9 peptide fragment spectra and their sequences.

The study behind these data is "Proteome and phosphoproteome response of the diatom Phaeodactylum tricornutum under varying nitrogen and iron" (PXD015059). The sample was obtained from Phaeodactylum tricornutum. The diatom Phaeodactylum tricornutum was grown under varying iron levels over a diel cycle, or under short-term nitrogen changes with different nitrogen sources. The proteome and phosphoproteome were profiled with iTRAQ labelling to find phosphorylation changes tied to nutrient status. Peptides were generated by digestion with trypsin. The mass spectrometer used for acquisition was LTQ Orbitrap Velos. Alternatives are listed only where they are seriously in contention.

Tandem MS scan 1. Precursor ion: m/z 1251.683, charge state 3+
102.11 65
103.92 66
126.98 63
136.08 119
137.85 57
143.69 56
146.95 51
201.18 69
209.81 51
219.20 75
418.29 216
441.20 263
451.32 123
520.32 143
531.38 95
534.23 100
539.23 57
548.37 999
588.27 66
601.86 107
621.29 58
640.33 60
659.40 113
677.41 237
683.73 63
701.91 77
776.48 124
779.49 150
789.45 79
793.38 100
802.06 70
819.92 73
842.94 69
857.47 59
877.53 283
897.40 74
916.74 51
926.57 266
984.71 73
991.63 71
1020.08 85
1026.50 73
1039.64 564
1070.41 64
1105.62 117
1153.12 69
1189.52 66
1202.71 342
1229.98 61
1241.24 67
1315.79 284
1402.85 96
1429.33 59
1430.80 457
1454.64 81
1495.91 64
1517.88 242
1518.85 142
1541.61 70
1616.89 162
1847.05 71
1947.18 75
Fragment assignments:
- 451.32: y1 +K(itraq8)
- 548.37: y2 +P
- 677.41: y3 +E
- 776.48: y4 +V
- 877.53: y5 +T
- 1105.62: y7 +DI
- 1430.80: y10 +PDL
- 789.45: y11^2+ +F
- 418.29: b1 +(itraq8)-I
- 531.38: b2 +L
- 779.49: b4 +TF
- 926.57: b5 +F
- 1039.64: b6 +L
- 1202.71: b7 +Y
- 1315.79: b8 +L
- 1402.85: b9 +S
- 1517.88: b10 +D
- 1616.89: b11 +V
- 659.40: y3-H2O
- 441.20: internal PDLD
- 136.08: imm. Y
Peptide matches:
  (itraq8)-ILTFFLYLSDVTAGGGTNFPDLDITVEPK(itraq8) at M+1: 90%
  (itraq8)-ILTFFLYLSDVTAGGGTN(deam)FPDLDITVEPK(itraq8): 5%
The 1 Da shift has two readings: isotope or deamidation.
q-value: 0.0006

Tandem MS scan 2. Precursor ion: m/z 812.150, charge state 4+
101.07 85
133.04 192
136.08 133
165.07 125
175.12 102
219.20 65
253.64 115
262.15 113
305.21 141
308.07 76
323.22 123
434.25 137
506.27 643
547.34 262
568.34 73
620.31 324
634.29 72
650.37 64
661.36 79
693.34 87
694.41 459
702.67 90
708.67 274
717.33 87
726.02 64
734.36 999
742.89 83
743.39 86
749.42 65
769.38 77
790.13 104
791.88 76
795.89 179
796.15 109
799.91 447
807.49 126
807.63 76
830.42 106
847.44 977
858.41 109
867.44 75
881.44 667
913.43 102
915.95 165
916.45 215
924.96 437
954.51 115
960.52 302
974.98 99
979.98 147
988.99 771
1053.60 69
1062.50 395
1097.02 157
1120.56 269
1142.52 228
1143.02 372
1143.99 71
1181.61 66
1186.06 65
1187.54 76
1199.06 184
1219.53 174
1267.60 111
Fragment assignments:
- 175.12: y1 +R
- 262.15: y2 +S
- 506.27: y4 +PF
- 253.64: y4^2+
- 620.31: y5 +N
- 734.36: y6 +N
- 847.44: y7 +L
- 960.52: y8 +L
- 1120.56: y9 +C(cam)
- 1267.60: y10 +M(ox)
- 634.29: y10^2+
- 434.25: b1 +(itraq8)-E
- 547.34: b2 +I
- 694.41: b3 +F
- 807.49: b4 +I
- 661.36: b9^2+
- 742.89: b10^2+ +Y
- 799.91: b11^2+ +N
- 881.44: b12^2+ +Y
- 924.96: b13^2+ +S
- 988.99: b14^2+ +Q
- 1062.50: b15^2+ +M(ox)
- 1142.52: b16^2+ +C(cam)
- 1199.06: b17^2+ +L
- 717.33: y6-NH3
- 830.42: y7-NH3
- 915.95: b13-H2O^2+
- 916.45: b13-NH3^2+
- 979.98: b14-H2O^2+
- 308.07: internal M(ox)C(cam)
- 101.07: imm. Q
- 133.04: imm. C(cam)
- 136.08: imm. Y
- 743.39: b10^2+ isotope
- 1143.02: b16^2+ isotope
Peptide matches:
  (itraq8)-EIFIGEGDRYNYSQM(ox)C(cam)LLNNPFSR at M+2: 99%
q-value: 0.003

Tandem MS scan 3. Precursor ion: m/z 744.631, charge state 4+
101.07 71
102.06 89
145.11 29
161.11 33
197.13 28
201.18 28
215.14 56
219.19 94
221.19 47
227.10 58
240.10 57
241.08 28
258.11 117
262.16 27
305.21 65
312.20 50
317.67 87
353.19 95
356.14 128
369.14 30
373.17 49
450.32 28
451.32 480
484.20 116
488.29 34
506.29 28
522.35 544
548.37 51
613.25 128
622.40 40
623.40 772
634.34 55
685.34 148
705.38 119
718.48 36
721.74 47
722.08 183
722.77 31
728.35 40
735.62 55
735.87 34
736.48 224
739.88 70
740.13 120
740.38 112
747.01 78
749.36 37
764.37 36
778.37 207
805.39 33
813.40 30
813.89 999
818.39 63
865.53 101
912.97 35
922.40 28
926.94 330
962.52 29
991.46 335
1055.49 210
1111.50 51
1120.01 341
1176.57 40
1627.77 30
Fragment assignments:
- 451.32: y1 +K(itraq8)
- 522.35: y2 +A
- 623.40: y3 +T
- 312.20: y3^2+
- 736.48: y4 +L
- 865.53: y5 +E
- 506.29: b2 +(itraq8)-SN
- 634.34: b3 +Q
- 705.38: b4 +A
- 685.34: b10^2+
- 778.37: b11^2+ +W
- 813.89: b12^2+ +A
- 926.94: b14^2+ +PE
- 991.46: b15^2+ +E
- 1055.49: b16^2+ +Q
- 1120.01: b17^2+ +E
- 1176.57: b18^2+ +L
- 718.48: y4-H2O
- 488.29: y6-H2O^2+
- 805.39: b12-NH3^2+
- 1111.50: b17-NH3^2+
- 739.88: precursor-H2O^4+
- 740.13: precursor-NH3^4+
- 197.13: internal LT-H2O
- 215.14: internal LT
- 227.10: internal PE
- 240.10: internal EQ-H2O
- 258.11: internal EQ
- 356.14: internal PEE
- 484.20: internal PEEQ
- 613.25: internal PEEQE
- 101.07: imm. Q
- 102.06: imm. E
- 305.21: whole tag
- 740.38: precursor-NH3^4+ isotope
Peptide matches:
  (itraq8)-SNQAPAETHEWAPEEQELTAK(itraq8) at M+1: 99%
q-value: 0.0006

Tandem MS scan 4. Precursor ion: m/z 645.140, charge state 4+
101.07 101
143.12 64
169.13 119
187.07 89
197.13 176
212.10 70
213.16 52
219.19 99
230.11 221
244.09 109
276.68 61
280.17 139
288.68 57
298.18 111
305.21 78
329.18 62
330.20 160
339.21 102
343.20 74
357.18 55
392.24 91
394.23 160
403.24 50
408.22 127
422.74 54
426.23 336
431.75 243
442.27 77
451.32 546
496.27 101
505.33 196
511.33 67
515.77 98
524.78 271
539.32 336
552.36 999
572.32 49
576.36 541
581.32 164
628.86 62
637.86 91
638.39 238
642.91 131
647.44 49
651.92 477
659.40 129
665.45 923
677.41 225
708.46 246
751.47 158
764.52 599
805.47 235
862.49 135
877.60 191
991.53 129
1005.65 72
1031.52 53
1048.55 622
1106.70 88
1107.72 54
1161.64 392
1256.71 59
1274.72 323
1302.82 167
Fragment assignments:
- 451.32: y1 +K(itraq8)
- 552.36: y2 +T
- 276.68: y2^2+
- 665.45: y3 +L
- 764.52: y4 +V
- 877.60: y5 +I
- 1005.65: y6 +Q
- 1106.70: y7 +T
- 1302.82: y9 +PV
- 651.92: y9^2+
- 708.46: y10^2+ +I
- 392.24: b1 +(itraq8)-S
- 505.33: b2 +L
- 576.36: b3 +A
- 677.41: b4 +T
- 805.47: b5 +Q
- 862.49: b6 +G
- 991.53: b7 +E
- 1048.55: b8 +G
- 1161.64: b9 +I
- 1274.72: b10 +I
- 647.44: y3-H2O
- 642.91: y9-H2O^2+
- 659.40: b4-H2O
- 1031.52: b8-NH3
- 1256.71: b10-H2O
- 169.13: internal PV-CO
- 187.07: internal GE
- 197.13: internal PV
- 212.10: internal TQ-H2O
- 213.16: internal IV
- 230.11: internal TQ
- 244.09: internal GEG
- 280.17: internal PVT-H2O
- 298.18: internal PVT
- 329.18: internal VTQ
- 343.20: internal TQI
- 357.18: internal GEGI
- 426.23: internal PVTQ
- 539.32: internal PVTQI
- 638.39: internal PVTQIV
- 101.07: imm. Q
Peptide matches:
  (itraq8)-SLATQGEGIIPVTQIVLTK(itraq8) at M+1: 99%
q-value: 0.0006

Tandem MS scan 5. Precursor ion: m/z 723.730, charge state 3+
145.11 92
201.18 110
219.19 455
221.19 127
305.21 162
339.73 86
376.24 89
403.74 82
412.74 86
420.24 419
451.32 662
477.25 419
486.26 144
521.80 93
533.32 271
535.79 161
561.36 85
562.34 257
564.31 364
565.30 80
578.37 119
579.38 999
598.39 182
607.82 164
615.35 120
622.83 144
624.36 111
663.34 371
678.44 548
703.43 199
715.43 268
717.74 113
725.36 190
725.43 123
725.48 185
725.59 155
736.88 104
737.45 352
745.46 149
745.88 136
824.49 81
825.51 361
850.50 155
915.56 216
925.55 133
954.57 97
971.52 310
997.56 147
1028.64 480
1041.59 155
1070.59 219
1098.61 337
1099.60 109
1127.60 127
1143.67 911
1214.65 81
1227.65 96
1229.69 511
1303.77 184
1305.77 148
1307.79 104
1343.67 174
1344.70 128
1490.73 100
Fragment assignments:
- 451.32: y1 +K(itraq8)
- 579.38: y2 +Q
- 678.44: y3 +V
- 339.73: y3^2+
- 825.51: y4 +F
- 954.57: y5 +E
- 1041.59: y6 +S
- 1098.61: y7 +G
- 1344.70: y9 +M(ox)V
- 376.24: b1 +(itraq8)-A
- 624.36: b3 +TF
- 737.45: b4 +I
- 824.49: b5 +S
- 971.52: b6 +M(ox)
- 1070.59: b7 +V
- 1127.60: b8 +G
- 1214.65: b9 +S
- 1343.67: b10 +E
- 1490.73: b11 +F
- 561.36: y2-H2O
- 562.34: y2-NH3
- 717.74: precursor-NH3^3+
- 305.21: whole tag
Peptide matches:
  (itraq8)-ATFISM(ox)VGSEFVQK(itraq8) at M+1: 99%
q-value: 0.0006

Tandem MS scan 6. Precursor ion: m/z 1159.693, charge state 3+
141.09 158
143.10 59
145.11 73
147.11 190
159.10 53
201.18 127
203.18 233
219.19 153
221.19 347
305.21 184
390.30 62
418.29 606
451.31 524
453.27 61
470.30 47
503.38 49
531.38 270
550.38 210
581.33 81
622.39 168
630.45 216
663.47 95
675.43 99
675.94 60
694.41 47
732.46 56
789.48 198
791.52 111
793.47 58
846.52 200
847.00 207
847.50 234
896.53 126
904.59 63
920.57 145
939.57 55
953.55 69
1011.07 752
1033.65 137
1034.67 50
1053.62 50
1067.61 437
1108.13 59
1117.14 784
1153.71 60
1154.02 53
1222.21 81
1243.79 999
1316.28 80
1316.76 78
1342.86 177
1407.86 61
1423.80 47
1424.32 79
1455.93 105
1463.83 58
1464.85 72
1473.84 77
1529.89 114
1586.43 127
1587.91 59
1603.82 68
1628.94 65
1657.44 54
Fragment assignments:
- 451.31: y1 +K(itraq8)
- 550.38: y2 +V
- 663.47: y3 +L
- 791.52: y4 +Q
- 920.57: y5 +E
- 1033.65: y6 +L
- 1243.79: y8 +PL
- 622.39: y8^2+
- 1342.86: y9 +V
- 1455.93: y10 +I
- 1423.80: y20^2+
- 1529.89: y22^2+ +LV
- 418.29: b1 +(itraq8)-I
- 531.38: b2 +L
- 630.45: b3 +V
- 846.52: b5 +TD
- 675.43: b7^2+ +AK(itraq8)
- 789.48: b9^2+ +ID
- 847.00: b10^2+ +D
- 896.53: b11^2+ +V
- 953.55: b12^2+ +N
- 1011.07: b13^2+ +D
- 1067.61: b14^2+ +I
- 1117.14: b15^2+ +V
- 1222.21: b17^2+ +PL
- 1463.83: b21^2+
- 1464.85: y21-NH3^2+
- 1108.13: b15-H2O^2+
- 390.30: a1
- 503.38: a2
- 453.27: internal PLLE
- 581.33: internal PLLEQ
- 694.41: internal PLLEQL
- 847.50: b10^2+ isotope
Peptide matches:
  (itraq8)-ILVTDAK(itraq8)IDDVNDIVPLLEQLVK(itraq8) at M+1: 99%
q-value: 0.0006

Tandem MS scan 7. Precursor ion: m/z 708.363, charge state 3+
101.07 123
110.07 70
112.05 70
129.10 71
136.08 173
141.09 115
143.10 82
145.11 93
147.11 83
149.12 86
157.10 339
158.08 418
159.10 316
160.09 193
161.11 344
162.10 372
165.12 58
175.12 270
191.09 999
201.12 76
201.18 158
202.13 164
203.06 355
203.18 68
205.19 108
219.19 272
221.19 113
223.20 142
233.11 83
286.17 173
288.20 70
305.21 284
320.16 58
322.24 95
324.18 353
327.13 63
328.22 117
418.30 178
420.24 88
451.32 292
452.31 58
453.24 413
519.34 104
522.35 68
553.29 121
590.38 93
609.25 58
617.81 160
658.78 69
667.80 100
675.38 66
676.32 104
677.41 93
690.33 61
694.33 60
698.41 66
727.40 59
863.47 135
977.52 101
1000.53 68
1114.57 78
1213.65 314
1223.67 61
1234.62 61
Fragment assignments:
- 233.11: y2 +VD
- 418.30: b1 +(itraq8)-L
- 519.34: b2 +T
- 590.38: b3 +A
- 677.41: b4 +S
- 863.47: b6 +AD
- 977.52: b7 +N
- 1234.62: b9 +QE
- 101.07: imm. Q
- 305.21: whole tag
Peptide matches:
  (itraq8)-LTASADNQEVTISQQVD: 90%

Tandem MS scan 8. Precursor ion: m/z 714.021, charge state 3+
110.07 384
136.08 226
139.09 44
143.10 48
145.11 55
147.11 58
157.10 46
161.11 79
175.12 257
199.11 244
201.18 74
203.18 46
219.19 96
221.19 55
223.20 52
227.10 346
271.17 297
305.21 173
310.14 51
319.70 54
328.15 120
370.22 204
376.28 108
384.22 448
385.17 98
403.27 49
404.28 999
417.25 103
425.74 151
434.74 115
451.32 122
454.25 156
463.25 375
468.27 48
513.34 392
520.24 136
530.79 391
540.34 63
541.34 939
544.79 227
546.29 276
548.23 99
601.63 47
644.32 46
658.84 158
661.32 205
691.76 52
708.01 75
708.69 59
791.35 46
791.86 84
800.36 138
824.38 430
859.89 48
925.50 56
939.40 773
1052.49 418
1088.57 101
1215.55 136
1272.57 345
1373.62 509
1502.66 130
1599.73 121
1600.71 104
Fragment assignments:
- 175.12: y1 +R
- 417.25: y3 +LE
- 546.29: y4 +Q(deam)
- 661.32: y5 +D
- 824.38: y6 +Y
- 939.40: y7 +D
- 1052.49: y8 +I
- 1215.55: y9 +Y
- 1272.57: y10 +G
- 1373.62: y11 +T
- 1502.66: y12 +E
- 1599.73: y13 +P
- 800.36: y13^2+
- 404.28: b1 +(itraq8)-V
- 541.34: b2 +H
- 271.17: b2^2+
- 319.70: b3^2+ +P
- 384.22: b4^2+ +E
- 434.74: b5^2+ +T
- 925.50: b6 +G
- 463.25: b6^2+
- 1088.57: b7 +Y
- 544.79: b7^2+
- 658.84: b9^2+ +ID
- 791.35: y13-H2O^2+
- 791.86: y13-NH3^2+
- 859.89: y14-H2O^2+
- 425.74: b5-H2O^2+
- 454.25: b6-H2O^2+
- 376.28: a1
- 513.34: a2
- 708.01: precursor-H2O^3+
- 199.11: internal PE-CO
- 227.10: internal PE
- 310.14: internal PET-H2O
- 328.15: internal PET
- 385.17: internal PETG
- 548.23: internal PETGY
- 110.07: imm. H
- 136.08: imm. Y
- 305.21: whole tag
Peptide matches:
  (itraq8)-VHPETGYIDYDQ(deam)LER: 99%
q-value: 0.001

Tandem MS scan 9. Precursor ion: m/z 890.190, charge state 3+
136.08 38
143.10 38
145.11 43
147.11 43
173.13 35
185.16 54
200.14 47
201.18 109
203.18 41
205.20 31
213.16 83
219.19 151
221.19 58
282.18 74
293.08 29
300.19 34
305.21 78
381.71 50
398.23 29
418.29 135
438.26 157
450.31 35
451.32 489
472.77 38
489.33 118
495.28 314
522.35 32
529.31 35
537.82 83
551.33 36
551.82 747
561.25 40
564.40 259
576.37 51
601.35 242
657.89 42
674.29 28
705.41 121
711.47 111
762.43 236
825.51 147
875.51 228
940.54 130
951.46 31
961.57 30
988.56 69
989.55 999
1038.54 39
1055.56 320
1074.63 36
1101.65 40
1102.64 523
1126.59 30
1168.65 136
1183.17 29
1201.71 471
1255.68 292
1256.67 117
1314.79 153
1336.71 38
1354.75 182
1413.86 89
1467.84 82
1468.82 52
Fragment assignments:
- 451.32: y1 +K(itraq8)
- 564.40: y2 +L
- 711.47: y3 +F
- 825.51: y4 +N
- 940.54: y5 +D
- 1055.56: y6 +D
- 1168.65: y7 +L
- 1255.68: y8 +S
- 1354.75: y9 +V
- 1467.84: y10 +I
- 418.29: b1 +(itraq8)-L
- 489.33: b2 +A
- 576.37: b3 +S
- 705.41: b4 +Q(deam)
- 762.43: b5 +G
- 875.51: b6 +L
- 989.55: b7 +N
- 1102.64: b8 +I
- 1201.71: b9 +V
- 1314.79: b10 +I
- 1413.86: b11 +V
- 1038.54: y6-NH3
- 185.16: internal IV-CO
- 213.16: internal IV
- 282.18: internal IVS-H2O
- 300.19: internal IVS
Peptide matches:
  (itraq8)-LASQ(deam)GLNIVIVSLDDNFLK(itraq8): 99%
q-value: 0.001